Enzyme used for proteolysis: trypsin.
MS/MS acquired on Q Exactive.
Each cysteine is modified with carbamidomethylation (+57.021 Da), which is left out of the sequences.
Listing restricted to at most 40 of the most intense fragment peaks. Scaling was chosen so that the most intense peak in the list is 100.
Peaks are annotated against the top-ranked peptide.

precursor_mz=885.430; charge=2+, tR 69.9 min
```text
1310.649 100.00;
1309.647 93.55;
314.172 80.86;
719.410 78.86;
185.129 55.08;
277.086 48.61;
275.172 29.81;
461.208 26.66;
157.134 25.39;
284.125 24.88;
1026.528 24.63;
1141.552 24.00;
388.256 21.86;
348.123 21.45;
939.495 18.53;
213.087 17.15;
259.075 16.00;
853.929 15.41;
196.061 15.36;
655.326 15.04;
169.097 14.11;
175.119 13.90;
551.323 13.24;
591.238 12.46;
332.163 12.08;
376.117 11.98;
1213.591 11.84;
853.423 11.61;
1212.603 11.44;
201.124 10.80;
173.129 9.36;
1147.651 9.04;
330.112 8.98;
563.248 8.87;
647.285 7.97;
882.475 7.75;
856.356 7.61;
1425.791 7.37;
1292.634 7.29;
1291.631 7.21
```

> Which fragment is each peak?
1310.649 = y13 M+1, 1309.647 = y13, 314.172 = b3, 719.410 = y7, 185.129 = b2, 277.086 = internal EM[+15.9949], 275.172 = y3, 461.208 = b4, 157.134 = a2, 284.125 = internal PAD, 1026.528 = y10, 1141.552 = y11, 388.256 = y4, 348.123 = internal AEM[+15.9949], 939.495 = y9, 259.075 = internal EM[+15.9949]-18, 853.929 = p-64^2+ M+1, 655.326 = y13^2+, 169.097 = internal PA, 551.323 = y5, 591.238 = internal PADSGY, 332.163 = internal YPA, 853.423 = p-64^2+, 1212.603 = y12, 201.124 = y2-17, 330.112 = internal AEM[+15.9949]-18, 882.475 = y8, 1292.634 = y13-18 M+1, 1291.631 = y13-18

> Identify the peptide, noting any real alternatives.
LAEM[+15.9949]PADSGYPAYLGAK (0.99)

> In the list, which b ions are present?
b2, b3 and b4.

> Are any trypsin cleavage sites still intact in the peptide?
No missed cleavages.

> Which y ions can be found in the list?
y3, y4, y5, y7, y8, y9, y10, y11, y12 and y13.

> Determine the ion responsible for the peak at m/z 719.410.
The ion at m/z 719.410 is y7, corresponding to the last 7 residues (PAYLGAK), charge 1+.